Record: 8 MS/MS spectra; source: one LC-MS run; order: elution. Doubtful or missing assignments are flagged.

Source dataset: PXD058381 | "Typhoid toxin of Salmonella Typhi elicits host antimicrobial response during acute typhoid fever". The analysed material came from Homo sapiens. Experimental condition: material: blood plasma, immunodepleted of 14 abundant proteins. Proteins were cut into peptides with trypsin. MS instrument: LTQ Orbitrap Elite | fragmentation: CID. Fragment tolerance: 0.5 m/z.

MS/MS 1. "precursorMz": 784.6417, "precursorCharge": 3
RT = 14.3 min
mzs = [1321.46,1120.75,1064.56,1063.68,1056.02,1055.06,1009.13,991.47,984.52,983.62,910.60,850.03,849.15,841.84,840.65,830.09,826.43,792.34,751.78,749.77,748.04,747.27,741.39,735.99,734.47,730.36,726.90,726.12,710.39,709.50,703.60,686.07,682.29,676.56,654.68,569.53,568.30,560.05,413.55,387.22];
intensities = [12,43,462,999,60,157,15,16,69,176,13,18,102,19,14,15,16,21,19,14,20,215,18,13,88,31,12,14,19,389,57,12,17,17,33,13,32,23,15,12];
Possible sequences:
1) LLC(cam)N(-nh3)GDNDC(cam)GDQSDEANC(cam)RR | 25%
2) LLC(cam)NGDN(-nh3)DC(cam)GDQSDEANC(cam)RR | 10%
The fragments leave the site open.
Identified fragments for the leading candidate:
| m/z | ion |
|---|---|
| 568.30 | y9++ |
| 654.68 | y11++ |
| 734.47 | y12++ |
| 849.15 | y14++ |
| 983.62 | y17++ |
| 1063.68 | y18++ |
| 709.50 | y18+++ |
| 747.27 | y19+++ |

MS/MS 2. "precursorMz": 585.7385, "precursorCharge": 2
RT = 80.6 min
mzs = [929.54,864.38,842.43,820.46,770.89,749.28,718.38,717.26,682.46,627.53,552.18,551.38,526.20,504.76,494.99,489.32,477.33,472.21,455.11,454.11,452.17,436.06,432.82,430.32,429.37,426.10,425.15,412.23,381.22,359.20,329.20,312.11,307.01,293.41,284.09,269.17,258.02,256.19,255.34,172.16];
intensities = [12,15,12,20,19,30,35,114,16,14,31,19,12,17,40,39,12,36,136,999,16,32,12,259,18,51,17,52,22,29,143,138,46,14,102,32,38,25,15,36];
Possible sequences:
1) (fo)-DYFMPC(cam)PGR | 90%
Taxon: Homo sapiens
Identified fragments:
| m/z | ion |
|---|---|
| 329.20 | y3 |
| 489.32 | y4 |
| 717.26 | y6 |
| 359.20 | y6++ |
| 307.01 | b2 |
| 454.11 | b3 |
| 312.11 | y3-NH3 |
| 472.21 | y4-NH3 |
| 436.06 | b3-H2O |
| 426.10 | a3 |
| 455.11 | b3 isotope |
| 718.38 | y6 isotope |

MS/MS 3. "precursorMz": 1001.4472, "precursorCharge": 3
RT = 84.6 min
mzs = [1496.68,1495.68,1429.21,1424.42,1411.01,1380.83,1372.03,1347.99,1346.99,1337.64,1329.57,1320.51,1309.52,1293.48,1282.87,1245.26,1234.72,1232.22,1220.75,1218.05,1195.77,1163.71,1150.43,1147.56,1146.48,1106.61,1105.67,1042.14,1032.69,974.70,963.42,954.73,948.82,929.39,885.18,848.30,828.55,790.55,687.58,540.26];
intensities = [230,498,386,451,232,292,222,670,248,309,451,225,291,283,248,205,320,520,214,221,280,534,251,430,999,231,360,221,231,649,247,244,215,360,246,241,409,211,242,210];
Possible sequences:
1) ELSSFIDKGQELC(cam)ADYS(fo)ENTFTEYK | 60%
2) ELSSFIDKGQELC(cam)ADYSENT(fo)FTEYK | 20%
The fragments leave the site open.
Identified fragments for the leading candidate:
| m/z | ion |
|---|---|
| 540.26 | y4 |
| 687.58 | y5 |
| 1146.48 | y9 |
| 1309.52 | y10 |
| 1424.42 | y11 |
| 1495.68 | y12 |
| 828.55 | y13++ |
| 885.18 | y14++ |
| 1163.71 | y19++ |
| 1293.48 | y21++ |
| 1380.83 | y23++ |
| 1105.67 | b10 |
| 1234.72 | b11 |
| 929.39 | b16++ |
| 1232.22 | b21++ |
| 1282.87 | b22++ |
| 1346.99 | b23++ |
| 1042.14 | y17++ or b18-H2O++ |
| 1106.61 | b10 isotope |
| 1147.56 | y9 isotope |
| 1496.68 | y12 isotope |

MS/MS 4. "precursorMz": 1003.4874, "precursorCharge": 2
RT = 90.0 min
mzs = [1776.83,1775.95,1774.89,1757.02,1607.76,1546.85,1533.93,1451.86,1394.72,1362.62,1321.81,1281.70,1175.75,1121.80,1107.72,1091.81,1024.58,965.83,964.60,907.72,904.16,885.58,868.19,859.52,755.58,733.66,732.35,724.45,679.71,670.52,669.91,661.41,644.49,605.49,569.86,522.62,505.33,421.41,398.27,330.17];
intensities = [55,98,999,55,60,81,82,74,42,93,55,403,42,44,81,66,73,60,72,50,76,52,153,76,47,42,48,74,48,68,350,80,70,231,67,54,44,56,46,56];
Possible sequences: unidentified

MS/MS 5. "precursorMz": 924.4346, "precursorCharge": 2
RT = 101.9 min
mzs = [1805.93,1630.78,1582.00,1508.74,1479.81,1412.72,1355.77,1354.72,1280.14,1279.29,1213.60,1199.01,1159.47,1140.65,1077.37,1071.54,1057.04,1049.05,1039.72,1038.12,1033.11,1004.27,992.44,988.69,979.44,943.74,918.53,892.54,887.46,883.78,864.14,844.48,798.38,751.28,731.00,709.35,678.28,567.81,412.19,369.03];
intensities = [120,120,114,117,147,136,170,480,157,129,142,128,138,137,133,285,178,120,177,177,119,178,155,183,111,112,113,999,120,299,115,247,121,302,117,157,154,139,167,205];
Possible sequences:
1) (fo)-M(ox)GNFPWQVFTNIHGR | 35%
Identified fragments:
| m/z | ion |
|---|---|
| 369.03 | y3 |
| 844.48 | y7 |
| 943.74 | y8 |
| 1071.54 | y9 |
| 1354.72 | y11 |
| 678.28 | y11++ |
| 751.28 | y12++ |
| 1004.27 | b8 |
| 1479.81 | b12 |
| 887.46 | b7-H2O |
| 1355.77 | y11 isotope |

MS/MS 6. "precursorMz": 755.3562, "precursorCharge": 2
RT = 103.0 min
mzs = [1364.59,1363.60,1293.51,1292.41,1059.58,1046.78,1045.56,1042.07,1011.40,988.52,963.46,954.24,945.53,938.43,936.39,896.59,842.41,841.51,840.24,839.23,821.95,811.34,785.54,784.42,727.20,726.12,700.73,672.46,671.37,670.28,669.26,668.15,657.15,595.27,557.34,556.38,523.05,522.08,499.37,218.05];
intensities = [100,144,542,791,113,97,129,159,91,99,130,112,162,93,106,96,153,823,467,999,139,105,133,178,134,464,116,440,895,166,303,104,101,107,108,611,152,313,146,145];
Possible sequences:
1) (fo)-C(cam)FEGFGIDGPAIAK | 90%
Taxon: Homo sapiens
Identified fragments:
| m/z | ion |
|---|---|
| 218.05 | y2 |
| 499.37 | y5 |
| 556.38 | y6 |
| 671.37 | y7 |
| 784.42 | y8 |
| 841.51 | y9 |
| 988.52 | y10 |
| 1045.56 | y11 |
| 522.08 | b4 |
| 669.26 | b5 |
| 726.12 | b6 |
| 839.23 | b7 |
| 954.24 | b8 |
| 1011.40 | b9 |
| 1292.41 | b12 |
| 1363.60 | b13 |
| 936.39 | b8-H2O |
| 811.34 | a7 |
| 557.34 | y6 isotope |
| 670.28 | b5 isotope |
| 672.46 | y7 isotope |
| 727.20 | b6 isotope |
| 840.24 | b7 isotope |
| 842.41 | y9 isotope |
| 1293.51 | b12 isotope |
| 1364.59 | b13 isotope |

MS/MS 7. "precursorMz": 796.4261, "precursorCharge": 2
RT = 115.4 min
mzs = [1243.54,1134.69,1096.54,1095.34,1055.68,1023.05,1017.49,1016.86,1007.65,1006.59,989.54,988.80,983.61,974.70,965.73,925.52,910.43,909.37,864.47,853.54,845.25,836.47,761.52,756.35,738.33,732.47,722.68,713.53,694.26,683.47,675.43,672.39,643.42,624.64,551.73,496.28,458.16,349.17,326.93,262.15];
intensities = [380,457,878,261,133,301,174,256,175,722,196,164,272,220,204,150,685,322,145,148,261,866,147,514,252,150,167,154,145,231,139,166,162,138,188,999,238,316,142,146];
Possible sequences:
1) (fo)-TTNIQGINLLFSSR | 85%
Identified fragments:
| m/z | ion |
|---|---|
| 262.15 | y2 |
| 349.17 | y3 |
| 496.28 | y4 |
| 836.47 | y7 |
| 1006.59 | y9 |
| 1134.69 | y10 |
| 624.64 | y11++ |
| 458.16 | b4 |
| 643.42 | b6 |
| 756.35 | b7 |
| 983.61 | b9 |
| 1096.54 | b10 |
| 1243.54 | b11 |
| 989.54 | y9-NH3 |
| 738.33 | b7-H2O |
| 853.54 | b8-NH3 |
| 1007.65 | y9 isotope |

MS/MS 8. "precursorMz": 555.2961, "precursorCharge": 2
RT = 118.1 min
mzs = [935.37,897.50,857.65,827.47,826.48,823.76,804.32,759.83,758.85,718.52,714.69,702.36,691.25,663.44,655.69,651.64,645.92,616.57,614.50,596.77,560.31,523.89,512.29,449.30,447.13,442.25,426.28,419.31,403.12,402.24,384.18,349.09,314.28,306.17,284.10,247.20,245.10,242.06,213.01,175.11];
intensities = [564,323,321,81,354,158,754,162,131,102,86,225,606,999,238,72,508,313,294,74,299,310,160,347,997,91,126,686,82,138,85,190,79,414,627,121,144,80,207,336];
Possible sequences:
1) (fo)-LAAYLMLMR | 90%
Taxon: Homo sapiens
Identified fragments:
| m/z | ion |
|---|---|
| 175.11 | y1 |
| 306.17 | y2 |
| 419.31 | y3 |
| 663.44 | y5 |
| 826.48 | y6 |
| 897.50 | y7 |
| 449.30 | y7++ |
| 213.01 | b2 |
| 284.10 | b3 |
| 447.13 | b4 |
| 560.31 | b5 |
| 691.25 | b6 |
| 804.32 | b7 |
| 935.37 | b8 |
| 402.24 | y3-NH3 |
| 827.47 | y6 isotope |